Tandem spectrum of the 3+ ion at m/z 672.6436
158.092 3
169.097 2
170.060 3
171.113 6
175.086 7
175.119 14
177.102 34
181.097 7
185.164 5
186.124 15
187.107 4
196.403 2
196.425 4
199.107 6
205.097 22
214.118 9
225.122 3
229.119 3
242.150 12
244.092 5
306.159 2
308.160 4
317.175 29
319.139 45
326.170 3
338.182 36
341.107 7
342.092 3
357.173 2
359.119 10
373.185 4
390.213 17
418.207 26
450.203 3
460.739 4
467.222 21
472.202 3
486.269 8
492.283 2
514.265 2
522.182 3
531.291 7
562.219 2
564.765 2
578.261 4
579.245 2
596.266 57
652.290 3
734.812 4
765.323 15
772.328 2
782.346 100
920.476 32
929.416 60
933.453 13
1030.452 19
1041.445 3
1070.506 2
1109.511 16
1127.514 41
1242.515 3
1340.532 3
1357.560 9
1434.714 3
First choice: GFNVIQDDPTFWEEYR
Match probability: 99%
Monoisotopic mass: 2014.9061 Da | Precursor error: +1.4 ppm | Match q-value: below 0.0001 | Source protein: Tryptophan synthase (SMACR_08139, A0A8S8ZDN7) | Organism: Sordaria macrospora | Order not fixed by the main ion series: G1-F2
Assigned peaks:
y1-NH3+ 158.092
internal PT-CO 171.113
y1+ 175.119
a2+ 177.102
internal PT-H2O 181.097
internal NV-CO 186.124
internal PT 199.107
b2+ 205.097
internal NV 214.118
internal IQ 242.150
internal QD 244.092
b3+ 319.139
y2+ 338.182
internal IQD 357.173
internal QDD 359.119
a4+ 390.213
b4+ 418.207
y3-NH3+ 450.203
y3+ 467.222
internal IQDD 472.202
b5-NH3+ 514.265
b5+ 531.291
y4-H2O+ 578.261
y4-NH3+ 579.245
y4+ 596.266
y11-NH3++ 734.812
y5-NH3+ 765.323
y5+ 782.346
y6+ 929.416
y7+ 1030.452
y8-H2O+ 1109.511
y8+ 1127.514
y10-NH3+ 1340.532
y10+ 1357.560

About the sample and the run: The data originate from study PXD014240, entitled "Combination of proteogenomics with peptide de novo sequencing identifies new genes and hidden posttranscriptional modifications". The biological source of the sample is Sordaria macrospora. The sample: strain: R19027 (wild type); genotype: wild type; genome: PRJNA391581; material: mycelium; time: 7 days; medium: BMM liquid medium; method: trypsin digestion, pH 8. Enzymatic digestion was performed using trypsin.